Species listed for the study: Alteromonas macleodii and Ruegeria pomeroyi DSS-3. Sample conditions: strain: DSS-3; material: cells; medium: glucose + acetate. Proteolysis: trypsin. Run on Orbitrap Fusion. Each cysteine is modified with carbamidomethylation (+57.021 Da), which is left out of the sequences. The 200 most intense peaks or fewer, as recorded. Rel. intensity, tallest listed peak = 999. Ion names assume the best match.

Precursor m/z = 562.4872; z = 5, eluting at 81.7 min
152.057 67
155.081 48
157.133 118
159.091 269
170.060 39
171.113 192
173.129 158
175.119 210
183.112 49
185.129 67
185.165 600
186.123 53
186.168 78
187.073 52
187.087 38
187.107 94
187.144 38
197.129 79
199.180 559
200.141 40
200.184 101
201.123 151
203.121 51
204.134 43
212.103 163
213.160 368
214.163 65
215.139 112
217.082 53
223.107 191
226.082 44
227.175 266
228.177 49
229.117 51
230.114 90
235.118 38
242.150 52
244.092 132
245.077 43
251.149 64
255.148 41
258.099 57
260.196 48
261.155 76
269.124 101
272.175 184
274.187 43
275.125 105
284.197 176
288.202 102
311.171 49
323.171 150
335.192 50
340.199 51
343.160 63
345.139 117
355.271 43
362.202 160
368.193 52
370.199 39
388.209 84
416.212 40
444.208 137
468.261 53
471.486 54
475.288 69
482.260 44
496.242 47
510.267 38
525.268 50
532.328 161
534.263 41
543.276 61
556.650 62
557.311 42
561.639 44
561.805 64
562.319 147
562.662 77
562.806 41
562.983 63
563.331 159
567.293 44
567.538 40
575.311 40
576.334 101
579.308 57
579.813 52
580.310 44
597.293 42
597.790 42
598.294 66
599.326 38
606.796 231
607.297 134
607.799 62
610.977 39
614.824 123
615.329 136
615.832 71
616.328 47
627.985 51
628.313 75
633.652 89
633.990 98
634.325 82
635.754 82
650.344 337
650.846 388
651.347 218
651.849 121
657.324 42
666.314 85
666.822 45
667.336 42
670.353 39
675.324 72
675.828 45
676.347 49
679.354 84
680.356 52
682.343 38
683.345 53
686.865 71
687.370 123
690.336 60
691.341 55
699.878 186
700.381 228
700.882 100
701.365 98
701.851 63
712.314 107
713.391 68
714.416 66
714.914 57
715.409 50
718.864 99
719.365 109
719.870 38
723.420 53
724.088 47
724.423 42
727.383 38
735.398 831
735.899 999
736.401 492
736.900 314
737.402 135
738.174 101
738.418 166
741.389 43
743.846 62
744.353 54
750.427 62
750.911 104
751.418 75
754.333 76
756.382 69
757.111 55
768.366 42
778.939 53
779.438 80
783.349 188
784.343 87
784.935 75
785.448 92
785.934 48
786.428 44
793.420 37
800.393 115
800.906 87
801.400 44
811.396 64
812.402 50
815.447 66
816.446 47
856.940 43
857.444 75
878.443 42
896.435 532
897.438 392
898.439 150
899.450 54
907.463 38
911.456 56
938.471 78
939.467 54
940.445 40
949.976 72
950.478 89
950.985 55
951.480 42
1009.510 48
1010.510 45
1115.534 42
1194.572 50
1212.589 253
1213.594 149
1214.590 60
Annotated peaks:
ion	m/z
W immonium	159.09
a2	173.13
b2-18	183.11
y2-18	186.12
y2-17	187.11
b2	201.12
y2	204.13
y3	261.16
b3-18	311.17
y4	362.20
a4	416.21
b4	444.21
y5	475.29
y14^3	496.24
b5-18	525.27
b5	543.28
y6	576.33
y12-18^2	597.79
y12^2	606.80
y12^2 M+1	607.30
y12^2 M+2	607.80
y17^3	633.65
y17^3 M+1	633.99
y17^3 M+2	634.33
y13-18^2	666.31
y13-18^2 M+1	666.82
y13^2	675.32
y13^2 M+1	675.83
y7	713.39
y14^2	743.85
y14^2 M+1	744.35
y15^2	800.39
b8	811.40
b8 M+1	812.40
y16^2	856.94
y16^2 M+1	857.44
y17^2	949.98
y17^2 M+1	950.48
y17^2 M+2	950.99
y17^2 M+3	951.48
y11	1115.53
y12-18	1194.57
y12	1212.59
y12 M+1	1213.59
y12 M+2	1214.59
Ranking:
1. VTQDVPNGVWILHHPGSEEHTITGGK 0.99
Elemental formula: C124H190N36O39 | Theoretical neutral mass: 2807.3991 Da | Precursor mass error: +0.2 ppm | Share of listed intensity explained: 19% | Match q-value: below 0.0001 | Order not fixed by the main ion series: V1-T2, Q3-D4, P6-G8, G16-E19, G25-K26